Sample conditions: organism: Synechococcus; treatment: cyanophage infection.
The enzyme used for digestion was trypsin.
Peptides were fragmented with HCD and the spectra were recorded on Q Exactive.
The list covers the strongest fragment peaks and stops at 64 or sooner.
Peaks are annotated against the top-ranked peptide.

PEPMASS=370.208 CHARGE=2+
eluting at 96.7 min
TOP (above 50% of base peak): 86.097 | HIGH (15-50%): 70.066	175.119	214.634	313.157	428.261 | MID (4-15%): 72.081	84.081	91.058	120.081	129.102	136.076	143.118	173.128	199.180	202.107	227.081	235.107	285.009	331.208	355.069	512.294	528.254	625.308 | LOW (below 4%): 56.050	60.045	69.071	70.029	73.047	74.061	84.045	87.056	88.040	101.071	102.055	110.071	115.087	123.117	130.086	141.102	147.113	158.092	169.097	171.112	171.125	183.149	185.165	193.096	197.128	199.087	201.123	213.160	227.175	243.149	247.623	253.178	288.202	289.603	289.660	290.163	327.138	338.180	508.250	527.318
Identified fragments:
y1	175.119
y3	331.208
y4	428.261
y4²⁺	214.634
y1-NH3	158.092
a1	84.045
internal SI-CO	173.128
internal SI	201.123
imm(S)	60.045
imm(P)	70.066
imm(V)	72.081
imm(L/I)	86.097
imm(Q)	101.071
Proposed peptide: [-17.0265]-QSIPGVR (moderate)